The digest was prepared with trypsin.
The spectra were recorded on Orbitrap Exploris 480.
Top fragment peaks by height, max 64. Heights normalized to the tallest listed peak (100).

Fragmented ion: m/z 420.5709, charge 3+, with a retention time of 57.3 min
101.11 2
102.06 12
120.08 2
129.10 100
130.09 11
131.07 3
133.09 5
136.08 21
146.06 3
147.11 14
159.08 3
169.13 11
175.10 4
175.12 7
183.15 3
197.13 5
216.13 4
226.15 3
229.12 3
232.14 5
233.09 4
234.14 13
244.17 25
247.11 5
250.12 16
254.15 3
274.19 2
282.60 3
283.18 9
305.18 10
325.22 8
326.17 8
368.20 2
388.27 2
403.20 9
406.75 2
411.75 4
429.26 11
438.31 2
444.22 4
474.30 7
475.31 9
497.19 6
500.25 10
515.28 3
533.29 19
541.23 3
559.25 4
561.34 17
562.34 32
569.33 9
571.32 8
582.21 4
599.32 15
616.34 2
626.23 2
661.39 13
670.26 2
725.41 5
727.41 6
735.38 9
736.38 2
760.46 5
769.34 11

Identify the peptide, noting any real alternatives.
  [-17.0265]-QYKPVKIDASK | 0.99

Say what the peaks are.
129.10: y1-H2O
136.08: imm(Y)
533.29: y5
599.32: b5
147.11: y1
661.39: y6
234.14: y2
429.26: y8++
130.09: y1-NH3
305.18: y3
500.25: b4
403.20: b3
325.22: KPV internal
571.32: a5
727.41: b6
247.11: a2
760.46: y7
216.13: y2-H2O
411.75: b7-H2O++
515.28: y5-H2O
438.31: PVKI internal
101.11: imm(K)